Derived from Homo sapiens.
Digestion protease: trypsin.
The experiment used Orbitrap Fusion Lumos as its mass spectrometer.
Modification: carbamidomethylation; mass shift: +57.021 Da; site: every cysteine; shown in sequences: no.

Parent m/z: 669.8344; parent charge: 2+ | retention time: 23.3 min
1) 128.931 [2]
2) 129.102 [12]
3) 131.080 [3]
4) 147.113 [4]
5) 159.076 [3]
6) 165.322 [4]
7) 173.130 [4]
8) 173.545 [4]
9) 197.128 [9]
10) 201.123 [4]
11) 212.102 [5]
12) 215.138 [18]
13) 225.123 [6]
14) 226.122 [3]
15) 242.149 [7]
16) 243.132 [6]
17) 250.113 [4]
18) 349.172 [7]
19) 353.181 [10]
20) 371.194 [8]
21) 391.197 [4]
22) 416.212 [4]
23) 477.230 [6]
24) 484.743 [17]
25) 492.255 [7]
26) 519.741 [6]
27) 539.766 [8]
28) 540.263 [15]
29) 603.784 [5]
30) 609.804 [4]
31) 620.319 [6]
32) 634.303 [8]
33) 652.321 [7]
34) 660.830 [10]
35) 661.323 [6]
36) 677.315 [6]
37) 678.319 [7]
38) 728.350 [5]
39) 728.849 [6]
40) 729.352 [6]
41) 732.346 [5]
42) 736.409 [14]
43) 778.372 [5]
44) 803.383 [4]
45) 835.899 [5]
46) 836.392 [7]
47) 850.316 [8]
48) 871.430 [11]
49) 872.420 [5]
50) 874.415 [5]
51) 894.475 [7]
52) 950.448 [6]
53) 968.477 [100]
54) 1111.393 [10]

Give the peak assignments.
147.113 y1
349.172 y3
477.230 y4
871.430 y8
968.477 y9
484.743 y9^2
243.132 b2
371.194 b3
129.102 y1-H2O
539.766 y10-H2O^2
540.263 y10-NH3^2
225.123 b2-H2O
353.181 b3-H2O
215.138 a2
660.830 precursor-H2O^2
661.323 precursor-NH3^2
242.149 internal LQ
492.255 internal PGSHI
620.319 internal PGSHIQ

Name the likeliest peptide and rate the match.
ELQPGSHIQSDK (99%)